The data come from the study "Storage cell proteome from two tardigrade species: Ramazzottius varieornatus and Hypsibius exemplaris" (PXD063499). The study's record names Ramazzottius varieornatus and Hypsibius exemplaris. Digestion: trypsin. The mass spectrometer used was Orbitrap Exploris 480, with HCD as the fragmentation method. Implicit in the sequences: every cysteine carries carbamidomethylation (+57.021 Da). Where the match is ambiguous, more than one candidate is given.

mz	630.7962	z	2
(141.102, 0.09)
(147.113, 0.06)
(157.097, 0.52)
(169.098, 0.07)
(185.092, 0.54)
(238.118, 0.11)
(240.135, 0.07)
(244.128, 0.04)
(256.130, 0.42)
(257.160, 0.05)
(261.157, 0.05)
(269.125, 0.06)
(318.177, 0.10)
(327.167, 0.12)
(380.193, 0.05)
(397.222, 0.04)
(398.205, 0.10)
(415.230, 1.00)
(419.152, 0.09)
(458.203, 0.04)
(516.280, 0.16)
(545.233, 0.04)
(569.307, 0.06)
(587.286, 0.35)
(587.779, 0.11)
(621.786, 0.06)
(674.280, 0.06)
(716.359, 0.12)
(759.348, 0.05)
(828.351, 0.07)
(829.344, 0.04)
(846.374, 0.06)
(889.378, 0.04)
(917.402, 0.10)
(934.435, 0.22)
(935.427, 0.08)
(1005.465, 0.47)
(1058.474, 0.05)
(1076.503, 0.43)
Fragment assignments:
y4 415.230
b2 185.092
a2 157.097
y9 1005.465
y10 1076.503
b3 256.130
y11 2+ 587.286
y8 934.435
y5 516.280
b4 327.167
y7 716.359
b3-H2O 238.118
y4-NH3 398.205
y8-NH3 917.402
y3 318.177
internal-PA-CO 141.102
b8-H2O 828.351
internal-PA 169.098
internal-PAA 240.135
b6 674.280
b8 846.374
y1 147.113
precursor-H2O 2+ 621.786
y6-H2O 569.307
internal-PGN 269.125
y2 261.157
y2-NH3 244.128
y4-H2O 397.222
internal-PAAW[Dioxidation] 458.203
b5 545.233
Likeliest peptide: SPAAW[Dioxidation]EATPGNK
Confidence in the match: fairly high
Other possibilities: n/a
Modified residues: dioxidation on W5 | Protein's organism: Ramazzottius varieornatus | Observed mass: 1259.578 Da | Order not fixed by the main ion series: none